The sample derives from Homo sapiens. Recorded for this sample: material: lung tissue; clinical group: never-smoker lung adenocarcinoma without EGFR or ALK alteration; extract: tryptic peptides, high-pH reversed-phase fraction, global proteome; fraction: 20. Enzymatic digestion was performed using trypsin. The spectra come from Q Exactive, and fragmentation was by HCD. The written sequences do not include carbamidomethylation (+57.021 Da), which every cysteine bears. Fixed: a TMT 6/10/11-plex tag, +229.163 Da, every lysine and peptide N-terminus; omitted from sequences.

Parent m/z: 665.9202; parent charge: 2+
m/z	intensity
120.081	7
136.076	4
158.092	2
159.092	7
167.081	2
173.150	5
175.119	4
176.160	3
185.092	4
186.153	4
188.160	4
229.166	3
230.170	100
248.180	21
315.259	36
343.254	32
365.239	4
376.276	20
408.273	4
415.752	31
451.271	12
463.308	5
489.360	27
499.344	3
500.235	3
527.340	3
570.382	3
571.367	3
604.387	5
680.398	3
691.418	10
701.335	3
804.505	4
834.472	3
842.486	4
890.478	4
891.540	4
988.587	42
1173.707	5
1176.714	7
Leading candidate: IPSISDLK (0.99)
Modifications: only the fixed ones; Monoisotopic mass: 1329.8273 Da; Error: -1.1 ppm; Intensity explained: 66%; Backbone bonds with an ion: 7 of 7; Source protein: Elongation factor G, mitochondrial (GFM1, Q96RP9); Location: 273-280; Taxon: Homo sapiens; Measured neutral mass: 1329.826 Da; Order not shown by the fragments: none
Ions assigned: [(230.170, "tag ion"), (988.587, "y7"), (315.259, "a1"), (343.254, "b1"), (489.360, "y2"), (376.276, "y1"), (691.418, "y4"), (604.387, "y3"), (842.486, "b6"), (185.092, "internal PS"), (804.505, "y5"), (891.540, "y6"), (500.235, "internal PSISD"), (499.344, "a3"), (527.340, "b3"), (167.081, "internal PS-H2O")]